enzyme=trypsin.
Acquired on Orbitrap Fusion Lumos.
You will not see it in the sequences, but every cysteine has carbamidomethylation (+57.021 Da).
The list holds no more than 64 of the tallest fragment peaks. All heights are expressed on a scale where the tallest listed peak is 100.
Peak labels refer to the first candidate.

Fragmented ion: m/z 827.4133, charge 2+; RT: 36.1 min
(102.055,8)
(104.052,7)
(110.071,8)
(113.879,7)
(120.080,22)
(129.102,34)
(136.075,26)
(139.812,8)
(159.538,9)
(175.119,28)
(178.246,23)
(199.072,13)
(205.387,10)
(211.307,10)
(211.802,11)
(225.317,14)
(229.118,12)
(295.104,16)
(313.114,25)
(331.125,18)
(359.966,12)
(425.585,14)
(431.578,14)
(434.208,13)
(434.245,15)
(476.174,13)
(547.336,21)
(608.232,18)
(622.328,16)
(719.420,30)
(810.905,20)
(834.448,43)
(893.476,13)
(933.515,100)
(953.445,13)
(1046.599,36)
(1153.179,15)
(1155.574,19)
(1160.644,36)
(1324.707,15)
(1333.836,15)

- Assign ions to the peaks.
  y1 +R = 175.119 | y4 +PFK = 547.336 | y6 +AT = 719.420 | y7 +D = 834.448 | y8 +V = 933.515 | y9 +I = 1046.599 | y10 +N = 1160.644 | b3 +ESN = 331.125 | b5 +YN = 608.232 | b2-18 = 199.072 | b3-18 = 313.114 | b4-18 = 476.174 | a1 = 102.055 | imm(F) = 120.080 | imm(Y) = 136.075

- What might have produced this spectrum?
  ESNYNIVDATPFKR
Chance of being right: 99%

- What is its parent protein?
  alpha-L-fucosidase (CUC04_01885, A0A2G9IER4), residues 135 to 148 (other genes whose proteins hold it: 4).

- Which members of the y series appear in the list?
  y1, y4, y6, y7, y8, y9 and y10.